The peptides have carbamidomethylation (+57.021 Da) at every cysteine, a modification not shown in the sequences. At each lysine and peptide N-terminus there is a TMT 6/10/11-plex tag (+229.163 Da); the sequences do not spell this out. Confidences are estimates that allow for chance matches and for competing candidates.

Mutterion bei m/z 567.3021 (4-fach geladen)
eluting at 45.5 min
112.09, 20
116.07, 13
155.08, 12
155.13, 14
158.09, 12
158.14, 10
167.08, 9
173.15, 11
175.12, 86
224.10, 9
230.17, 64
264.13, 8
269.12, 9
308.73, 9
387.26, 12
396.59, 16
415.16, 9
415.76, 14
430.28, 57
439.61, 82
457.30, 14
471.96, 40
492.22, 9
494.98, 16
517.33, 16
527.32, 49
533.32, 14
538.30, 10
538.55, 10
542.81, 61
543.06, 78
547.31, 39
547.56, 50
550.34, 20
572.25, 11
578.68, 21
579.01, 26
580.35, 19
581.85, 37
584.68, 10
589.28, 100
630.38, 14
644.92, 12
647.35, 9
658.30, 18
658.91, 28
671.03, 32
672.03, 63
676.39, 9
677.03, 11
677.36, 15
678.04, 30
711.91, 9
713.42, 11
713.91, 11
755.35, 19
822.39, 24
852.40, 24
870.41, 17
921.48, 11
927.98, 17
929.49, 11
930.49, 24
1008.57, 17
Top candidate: GKGEKEPPS[Phospho]PGMER (99%)
PTMs: phosphorylation on S9
Formula: C86[13C]12H164N22[15N]3O31PS
Calculated monoisotopic mass: 2265.1797 Da
Error: -0.2 ppm
Backbone bonds with an ion: 7 of 13
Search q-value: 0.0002
Protein's organism: Homo sapiens
Precursor neutral mass: 2265.179 Da
Residues the ladder does not order: G1-E4, P8-S9, G11-E13
Annotated peaks: immonium R-NH3 = 112.09 | y1-NH3 = 158.09 | y1 = 175.12 | cleaved tag = 230.17 | b5+++ = 396.59 | PGME internal = 415.16 | b4++ = 415.76 | b6+++ = 439.61 | b7+++ = 471.96 | y4 = 492.22 | precursor-H3PO4++++ = 542.81 | precursor-H3PO4++++ 13C = 543.06 | y5-NH3 = 572.25 | y5 = 589.28 | y6-H3PO4 = 658.30 | b6++ = 658.91 | y7-H3PO4 = 755.35 | y8-H3PO4 = 852.40

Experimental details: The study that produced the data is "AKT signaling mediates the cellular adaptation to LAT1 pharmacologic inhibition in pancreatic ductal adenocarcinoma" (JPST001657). The sample material stems from Homo sapiens. The proteins had been digested by trypsin. Instrument: Q Exactive.